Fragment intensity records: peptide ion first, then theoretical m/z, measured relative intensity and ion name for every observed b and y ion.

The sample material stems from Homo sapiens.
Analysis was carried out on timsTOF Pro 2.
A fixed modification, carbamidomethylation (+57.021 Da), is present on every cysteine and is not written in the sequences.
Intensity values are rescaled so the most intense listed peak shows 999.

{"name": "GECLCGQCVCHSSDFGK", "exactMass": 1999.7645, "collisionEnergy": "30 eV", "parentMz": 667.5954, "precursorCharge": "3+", "msms": [[347.102,312,"b_3"],[351.203,475,"y_3"],[553.262,275,"y_5"],[691.285,425,"y_12(2+)"],[771.300,312,"y_13(2+)"],[777.353,162,"y_7"],[827.842,999,"y_14(2+)"],[907.857,325,"y_15(2+)"],[1036.452,612,"y_9"]]}

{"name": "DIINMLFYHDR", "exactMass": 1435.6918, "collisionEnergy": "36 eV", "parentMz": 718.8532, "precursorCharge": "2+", "msms": [[229.118,158,"b_2"],[290.146,279,"y_2"],[342.202,112,"b_3"],[427.205,177,"y_3"],[456.245,209,"b_4"],[587.286,251,"b_5"],[590.268,539,"y_4"],[737.337,999,"y_5"],[847.438,46,"b_7"],[850.421,256,"y_6"],[981.461,242,"y_7"],[1095.504,288,"y_8"],[1208.588,167,"y_9"]]}

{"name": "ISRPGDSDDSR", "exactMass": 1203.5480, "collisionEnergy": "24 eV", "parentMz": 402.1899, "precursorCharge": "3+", "msms": [[262.151,272,"y_2"],[357.224,121,"b_3"],[377.178,125,"y_3"],[424.673,253,"y_8(2+)"],[492.205,95,"y_4"],[502.723,163,"y_9(2+)"],[546.239,999,"y_10(2+)"],[579.237,160,"y_5"],[626.326,88,"b_6"],[694.264,20,"y_6"],[713.358,97,"b_7"],[751.285,114,"y_7"],[828.385,37,"b_8"],[848.338,158,"y_8"]]}

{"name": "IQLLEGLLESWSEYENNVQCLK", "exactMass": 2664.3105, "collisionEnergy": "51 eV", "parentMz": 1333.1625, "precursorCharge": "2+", "msms": [[420.228,912,"y_3"],[548.286,275,"y_4"],[767.466,312,"b_7"],[880.550,375,"b_8"],[1009.593,125,"b_9"],[1096.625,325,"b_10"],[1167.546,350,"y_9"],[1296.589,999,"y_10"],[1383.621,287,"y_11"],[1656.732,162,"y_13"]]}

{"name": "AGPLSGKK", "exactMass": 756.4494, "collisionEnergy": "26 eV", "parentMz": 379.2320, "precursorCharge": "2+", "msms": [[275.208,539,"y_2"],[332.229,530,"y_3"],[419.261,999,"y_4"],[532.345,504,"y_5"],[611.351,195,"b_7"],[629.398,460,"y_6"],[686.420,115,"y_7"]]}

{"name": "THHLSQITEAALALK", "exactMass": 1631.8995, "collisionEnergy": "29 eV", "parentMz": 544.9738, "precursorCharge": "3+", "msms": [[239.114,112,"b_2"],[331.234,348,"y_3"],[376.173,943,"b_3"],[409.219,449,"b_7(2+)"],[444.318,112,"y_4"],[459.743,651,"b_8(2+)"],[489.257,438,"b_4"],[515.355,112,"y_5"],[524.265,292,"b_9(2+)"],[576.289,236,"b_5"],[586.392,999,"y_6"],[687.362,550,"b_13(2+)"],[704.347,618,"b_6"],[715.435,696,"y_7"],[816.483,797,"y_8"],[817.432,707,"b_7"],[929.567,505,"y_9"]]}